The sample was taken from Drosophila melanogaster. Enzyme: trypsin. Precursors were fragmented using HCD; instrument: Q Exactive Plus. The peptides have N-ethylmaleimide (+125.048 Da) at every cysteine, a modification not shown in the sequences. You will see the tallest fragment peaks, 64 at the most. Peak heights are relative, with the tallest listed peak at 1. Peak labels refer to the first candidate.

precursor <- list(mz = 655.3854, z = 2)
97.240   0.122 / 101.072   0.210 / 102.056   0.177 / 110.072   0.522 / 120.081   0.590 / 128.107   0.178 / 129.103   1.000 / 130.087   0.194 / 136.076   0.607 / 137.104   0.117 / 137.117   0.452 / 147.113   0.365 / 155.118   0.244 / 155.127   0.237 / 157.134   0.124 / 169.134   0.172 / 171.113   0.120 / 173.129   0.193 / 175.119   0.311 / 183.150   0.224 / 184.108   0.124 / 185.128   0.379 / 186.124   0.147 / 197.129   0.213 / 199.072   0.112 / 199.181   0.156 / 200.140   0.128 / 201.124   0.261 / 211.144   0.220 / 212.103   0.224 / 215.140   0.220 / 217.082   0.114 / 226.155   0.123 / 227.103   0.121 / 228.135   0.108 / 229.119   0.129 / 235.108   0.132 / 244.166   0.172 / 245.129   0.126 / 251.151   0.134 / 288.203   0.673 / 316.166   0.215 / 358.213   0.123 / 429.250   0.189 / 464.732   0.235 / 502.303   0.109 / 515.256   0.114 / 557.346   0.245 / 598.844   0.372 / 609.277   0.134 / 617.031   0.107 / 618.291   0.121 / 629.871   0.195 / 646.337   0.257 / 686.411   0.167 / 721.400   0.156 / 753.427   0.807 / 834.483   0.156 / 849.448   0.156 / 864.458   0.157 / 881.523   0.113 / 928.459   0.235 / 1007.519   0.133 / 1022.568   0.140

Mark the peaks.
imm. F: 120.081
y1: 175.119
a2: 183.150
b2: 211.144
y2: 288.203
int(PFA): 316.166
b3: 358.213
b4: 429.250
b5: 557.346
y11²⁺: 598.844
y7: 753.427
y8: 881.523
b10: 1022.568

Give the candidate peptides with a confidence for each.
- IPFAKPPVGDLR	0.99

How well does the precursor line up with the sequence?
m/z calculated: 655.3850. Resulting error: +0.6 ppm.